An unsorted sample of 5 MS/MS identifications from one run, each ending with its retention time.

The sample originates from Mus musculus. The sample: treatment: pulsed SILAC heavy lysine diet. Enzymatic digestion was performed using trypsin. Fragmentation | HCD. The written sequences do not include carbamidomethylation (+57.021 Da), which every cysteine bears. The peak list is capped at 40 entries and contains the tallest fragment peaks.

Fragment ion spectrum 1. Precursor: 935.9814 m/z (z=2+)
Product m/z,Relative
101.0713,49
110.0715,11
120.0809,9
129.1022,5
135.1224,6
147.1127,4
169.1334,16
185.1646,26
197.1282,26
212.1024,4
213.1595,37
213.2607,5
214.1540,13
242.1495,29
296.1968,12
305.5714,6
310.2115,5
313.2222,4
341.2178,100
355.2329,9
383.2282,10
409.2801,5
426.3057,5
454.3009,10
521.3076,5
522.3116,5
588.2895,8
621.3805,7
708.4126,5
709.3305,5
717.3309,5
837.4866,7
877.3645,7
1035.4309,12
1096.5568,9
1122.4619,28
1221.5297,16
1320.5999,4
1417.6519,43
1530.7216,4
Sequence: VLQLPVVSGTCECFQK[+6.0201] (prob. 99%)
What each peak is:
ion	m/z
Imm-Q	101.07
Imm-F	120.08
y1-H2O	135.12
int. PV-CO	169.13
a2	185.16
int. PV	197.13
b2	213.16
int. LQ-CO	214.15
int. LQ	242.15
int. PVV	296.20
int. LPV	310.21
a3	313.22
b3	341.22
int. LQL	355.23
int. PVVS	383.23
int. LPVV	409.28
a4	426.31
b4	454.30
y4	588.29
y12^2	709.33
y5	717.33
y6	877.36
y8	1035.43
y9	1122.46
y10	1221.53
y11	1320.60
y12	1417.65
Recorded at 51.6 min

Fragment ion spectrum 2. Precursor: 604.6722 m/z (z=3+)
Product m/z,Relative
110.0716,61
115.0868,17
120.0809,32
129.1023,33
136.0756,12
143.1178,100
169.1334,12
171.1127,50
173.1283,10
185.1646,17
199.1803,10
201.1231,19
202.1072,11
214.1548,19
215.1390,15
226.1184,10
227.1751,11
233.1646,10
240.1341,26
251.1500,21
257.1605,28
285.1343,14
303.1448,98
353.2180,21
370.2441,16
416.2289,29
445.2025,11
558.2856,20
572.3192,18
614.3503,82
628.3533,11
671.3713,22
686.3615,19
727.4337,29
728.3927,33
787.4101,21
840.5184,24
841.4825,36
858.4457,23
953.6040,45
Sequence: AVISNKDILATNGVIHF (prob. 99%)
What each peak is:
ion	m/z
Imm-H	110.07
Imm-F	120.08
a2	143.12
b2	171.11
int. IS-CO	173.13
int. IL-CO	199.18
int. IS	201.12
int. IL	227.18
int. IH	251.15
y2-H2O	285.13
y2	303.14
b4-H2O	353.22
y3	416.23
int. SNKD	445.20
y5	572.32
y6	686.36
b7	728.39
y7	787.41
b8	841.48
y8	858.45
Recorded at 51.7 min

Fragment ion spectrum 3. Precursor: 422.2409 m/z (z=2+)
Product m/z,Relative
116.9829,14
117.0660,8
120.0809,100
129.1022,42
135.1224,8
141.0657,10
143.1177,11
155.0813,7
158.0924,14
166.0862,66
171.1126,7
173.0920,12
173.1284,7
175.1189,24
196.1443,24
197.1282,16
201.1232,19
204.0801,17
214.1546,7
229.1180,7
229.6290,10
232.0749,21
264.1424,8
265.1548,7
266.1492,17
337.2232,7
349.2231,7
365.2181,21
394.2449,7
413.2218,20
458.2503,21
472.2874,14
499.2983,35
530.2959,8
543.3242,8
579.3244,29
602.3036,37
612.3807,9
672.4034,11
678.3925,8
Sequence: NAKPPAVF (prob. 95%)
What each peak is:
ion	m/z
Imm-F	120.08
a2	158.09
y1	166.09
y2	265.15
int. PPA	266.15
y7^2	365.22
int. AKPP	394.24
y5	530.30
b6	579.32
b7	678.39
Recorded at 35.0 min

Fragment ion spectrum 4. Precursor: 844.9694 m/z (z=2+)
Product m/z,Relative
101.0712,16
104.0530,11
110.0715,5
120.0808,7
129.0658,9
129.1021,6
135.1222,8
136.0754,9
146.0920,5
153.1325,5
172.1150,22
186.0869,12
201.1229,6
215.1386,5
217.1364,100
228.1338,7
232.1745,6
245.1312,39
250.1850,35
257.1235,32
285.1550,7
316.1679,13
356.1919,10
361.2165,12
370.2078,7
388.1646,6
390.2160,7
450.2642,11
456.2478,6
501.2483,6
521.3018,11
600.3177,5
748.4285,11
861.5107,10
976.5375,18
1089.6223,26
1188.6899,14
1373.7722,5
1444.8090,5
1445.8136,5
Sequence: MIAGQVLDINLAAEPK[+6.0201] (prob. 99%)
What each peak is:
ion	m/z
Imm-Q	101.07
Imm-M	104.05
int. AG	129.07
y1-H2O	135.12
y1	153.13
int. GQ	186.09
a2	217.14
int. QV	228.13
y2-H2O	232.17
b2	245.13
y2	250.19
int. AGQ	257.12
int. GQV	285.16
b3	316.17
int. AGQV	356.19
y3-H2O	361.22
int. IAGQ	370.21
y4	450.26
int. QVLD	456.25
b5	501.25
y5	521.30
b6	600.32
y7	748.43
y8	861.51
y9	976.54
y10	1089.62
y11	1188.69
y13	1373.77
y14	1444.81
y14 iso1	1445.81
Recorded at 55.9 min

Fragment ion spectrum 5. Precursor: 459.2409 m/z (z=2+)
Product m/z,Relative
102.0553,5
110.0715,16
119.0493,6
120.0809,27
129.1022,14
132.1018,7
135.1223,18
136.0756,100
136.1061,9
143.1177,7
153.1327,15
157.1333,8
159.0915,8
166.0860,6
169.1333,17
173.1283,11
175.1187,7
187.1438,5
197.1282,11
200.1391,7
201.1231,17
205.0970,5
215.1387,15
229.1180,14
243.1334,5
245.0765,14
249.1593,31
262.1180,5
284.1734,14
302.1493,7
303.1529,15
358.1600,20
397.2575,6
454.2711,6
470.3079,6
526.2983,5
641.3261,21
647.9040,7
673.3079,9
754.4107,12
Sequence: YLDELMK[+6.0201] (prob. 99%)
What each peak is:
ion	m/z
Imm-E	102.06
y1-H2O	135.12
Imm-Y	136.08
y1-NH3	136.11
y1	153.13
a2	249.16
y2	284.17
int. LDE	358.16
y3	397.26
y4	526.30
y5	641.33
y6	754.41
Recorded at 42.5 min